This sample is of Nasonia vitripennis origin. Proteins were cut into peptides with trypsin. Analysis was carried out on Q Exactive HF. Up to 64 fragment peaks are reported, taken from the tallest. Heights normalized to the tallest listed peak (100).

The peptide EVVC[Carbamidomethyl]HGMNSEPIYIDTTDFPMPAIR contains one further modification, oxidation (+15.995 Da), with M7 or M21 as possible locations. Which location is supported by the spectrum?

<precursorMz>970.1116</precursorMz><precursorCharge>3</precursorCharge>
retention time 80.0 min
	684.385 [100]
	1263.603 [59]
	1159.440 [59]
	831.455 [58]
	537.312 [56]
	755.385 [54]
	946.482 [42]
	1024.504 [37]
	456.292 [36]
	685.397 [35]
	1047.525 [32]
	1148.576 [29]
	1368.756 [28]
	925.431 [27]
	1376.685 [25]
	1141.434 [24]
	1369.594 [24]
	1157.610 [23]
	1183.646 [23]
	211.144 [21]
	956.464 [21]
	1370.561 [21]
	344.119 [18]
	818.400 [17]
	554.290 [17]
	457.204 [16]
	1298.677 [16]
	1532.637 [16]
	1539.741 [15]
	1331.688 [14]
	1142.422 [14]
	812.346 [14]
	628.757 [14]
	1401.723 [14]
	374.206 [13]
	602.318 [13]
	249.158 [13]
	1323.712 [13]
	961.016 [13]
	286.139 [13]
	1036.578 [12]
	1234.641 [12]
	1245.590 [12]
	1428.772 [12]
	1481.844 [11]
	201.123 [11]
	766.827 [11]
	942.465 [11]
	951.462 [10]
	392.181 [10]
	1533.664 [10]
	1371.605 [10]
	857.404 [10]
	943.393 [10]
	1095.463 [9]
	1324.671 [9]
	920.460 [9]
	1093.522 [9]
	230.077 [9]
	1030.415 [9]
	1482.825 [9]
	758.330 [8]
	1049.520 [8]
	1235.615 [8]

A modification at M7 accounts for y6 at 684.385, b10 at 1159.440 and y11 at 1263.603, whereas one at M21 does not. The peptide is EVVC[Carbamidomethyl]HGM[Oxidation]NSEPIYIDTTDFPMPAIR, with the modification on M7.

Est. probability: 0.99
Peak labels: {"a2": 201.123, "internal PI": 211.144, "internal PIY": 374.206, "internal YID": 392.181, "y4": 456.292, "internal PIYID": 602.318, "b11 2+": 628.757, "y6": 684.385, "b13 2+": 766.827, "y14-NH3 2+": 818.400, "y7": 831.455, "y8": 946.482, "b9": 1030.415, "y9": 1047.525, "b10-H2O": 1141.434, "b10-NH3": 1142.422, "y10": 1148.576, "b10": 1159.440, "y11-H2O": 1245.590, "y11": 1263.603, "b12": 1369.594, "y12": 1376.685, "b13": 1532.637, "y13": 1539.741}